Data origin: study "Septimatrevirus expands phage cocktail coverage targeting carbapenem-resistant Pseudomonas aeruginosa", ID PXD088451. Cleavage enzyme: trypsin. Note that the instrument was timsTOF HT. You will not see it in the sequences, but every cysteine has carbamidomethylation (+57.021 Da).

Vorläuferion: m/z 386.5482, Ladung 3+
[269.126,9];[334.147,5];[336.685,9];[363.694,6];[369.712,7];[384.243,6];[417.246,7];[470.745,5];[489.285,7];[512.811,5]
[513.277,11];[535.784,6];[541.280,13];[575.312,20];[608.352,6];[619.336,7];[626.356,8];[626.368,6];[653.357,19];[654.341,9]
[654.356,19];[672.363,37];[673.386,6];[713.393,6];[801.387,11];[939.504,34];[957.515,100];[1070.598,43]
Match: SLERPSAIER, high
Molecular formula: C48H84N16O17
Theoretical neutral mass: 1156.6200 Da
Error: +2.4 ppm
Cleavages seen: 5 of 9
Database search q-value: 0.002
Neutral mass: 1156.623 Da
Assigned peaks:
y6++ 336.685
y3 417.246
y8-NH3++ 470.745
y5 575.312
y6-H2O 654.356
y6 672.363
y8-H2O 939.504
y8 957.515
y9 1070.598